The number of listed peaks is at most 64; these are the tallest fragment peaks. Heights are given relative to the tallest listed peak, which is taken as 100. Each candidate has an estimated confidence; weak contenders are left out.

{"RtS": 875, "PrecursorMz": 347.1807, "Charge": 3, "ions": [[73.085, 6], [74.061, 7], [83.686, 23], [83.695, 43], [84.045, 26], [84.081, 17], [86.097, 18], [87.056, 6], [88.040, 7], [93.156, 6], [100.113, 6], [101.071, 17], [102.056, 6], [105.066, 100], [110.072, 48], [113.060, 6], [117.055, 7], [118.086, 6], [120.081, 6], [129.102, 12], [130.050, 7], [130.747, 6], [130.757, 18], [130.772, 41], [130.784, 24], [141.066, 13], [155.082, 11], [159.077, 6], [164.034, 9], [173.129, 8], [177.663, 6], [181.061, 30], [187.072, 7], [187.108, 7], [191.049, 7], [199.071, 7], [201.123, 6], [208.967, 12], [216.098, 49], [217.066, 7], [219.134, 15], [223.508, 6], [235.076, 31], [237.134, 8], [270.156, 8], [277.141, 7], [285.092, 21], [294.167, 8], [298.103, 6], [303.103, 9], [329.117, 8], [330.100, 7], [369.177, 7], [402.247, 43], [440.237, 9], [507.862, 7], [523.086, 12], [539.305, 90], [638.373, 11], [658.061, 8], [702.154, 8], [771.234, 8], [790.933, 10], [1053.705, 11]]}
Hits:
  SQADVHRQV 99%
Modified residues: none; Elemental formula: C42H70N16O15; Calculated mass: 1038.5207 Da; Matched intensity: 31%; Bond coverage: 5 of 8; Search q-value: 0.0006; Order taken from the database: S1-Q2, A3-D4, R7-Q8
Matched peaks:
* 539.31 = y4
* 216.10 = b2
* 110.07 = imm H
* 402.25 = y3
* 84.05 = imm Q-NH3
* 101.07 = imm Q
* 638.37 = y5
* 270.16 = y4++
* 88.04 = imm D
* 199.07 = b2-NH3
* 118.09 = y1

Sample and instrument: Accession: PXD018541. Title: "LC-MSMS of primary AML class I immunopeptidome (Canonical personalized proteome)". Species of origin: Homo sapiens. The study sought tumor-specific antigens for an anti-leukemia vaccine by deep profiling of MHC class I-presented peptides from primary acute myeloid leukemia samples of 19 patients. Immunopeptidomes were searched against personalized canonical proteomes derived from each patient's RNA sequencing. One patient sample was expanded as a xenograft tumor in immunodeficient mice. Recorded for this sample: material: leukemic blasts; clinical group: acute myeloid leukemia; extract: MHC class I peptides. Take into account that no protease digestion was applied to these peptides. Spectrometer: Q Exactive HF.